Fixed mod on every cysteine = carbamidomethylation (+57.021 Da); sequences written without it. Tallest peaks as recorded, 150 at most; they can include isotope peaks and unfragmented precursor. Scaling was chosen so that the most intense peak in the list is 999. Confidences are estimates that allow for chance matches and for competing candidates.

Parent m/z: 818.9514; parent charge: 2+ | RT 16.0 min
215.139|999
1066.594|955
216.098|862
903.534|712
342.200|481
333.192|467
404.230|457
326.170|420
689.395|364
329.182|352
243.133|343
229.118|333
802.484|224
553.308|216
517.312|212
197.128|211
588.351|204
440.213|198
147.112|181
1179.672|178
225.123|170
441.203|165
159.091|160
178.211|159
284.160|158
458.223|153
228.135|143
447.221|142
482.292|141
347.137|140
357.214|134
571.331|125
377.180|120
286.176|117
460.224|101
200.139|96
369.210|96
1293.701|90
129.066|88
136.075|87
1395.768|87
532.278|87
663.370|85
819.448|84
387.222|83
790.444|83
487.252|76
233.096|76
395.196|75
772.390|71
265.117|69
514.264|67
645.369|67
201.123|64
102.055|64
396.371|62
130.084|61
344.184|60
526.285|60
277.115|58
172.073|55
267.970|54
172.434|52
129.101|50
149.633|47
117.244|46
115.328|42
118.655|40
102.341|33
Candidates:
#1 EITNLYTITALAWK: high, 99%
Mods: none; Chemical formula: C77H121N17O22; Calculated monoisotopic mass: 1635.8872 Da; Error: +0.6 ppm; Share of listed intensity explained: 72%; Bonds covered: 12 of 13; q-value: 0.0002; Order not fixed by the main ion series: E1-I2
Interpreted peaks: 102.055: a1, 129.101: y1-18, 130.084: y1-17, 136.075: imm. Y, 147.112: y1, 159.091: imm. W, 200.139: internal NL-28, 215.139: a2, 216.098: internal TN, 225.123: b2-18, 228.135: internal NL, 243.133: b2, 265.117: internal YT, 286.176: internal ITA, 326.170: b3-18, 329.182: internal ITN, 333.192: y2, 344.184: b3, 357.214: internal TALA, 387.222: internal TITA, 404.230: y3, 440.213: b4-18, 441.203: b4-17, 458.223: b4, 517.312: y4, 553.308: b5-18, 571.331: y5-17, 588.351: y5, 689.395: y6, 802.484: y7, 903.534: y8, 1066.594: y9, 1179.672: y10, 1293.701: y11

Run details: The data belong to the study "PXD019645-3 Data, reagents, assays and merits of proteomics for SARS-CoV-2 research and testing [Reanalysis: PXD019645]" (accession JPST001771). Experimental condition: material: cells. Proteins were cut into peptides with trypsin. Mass spectrometer: Orbitrap Fusion Lumos.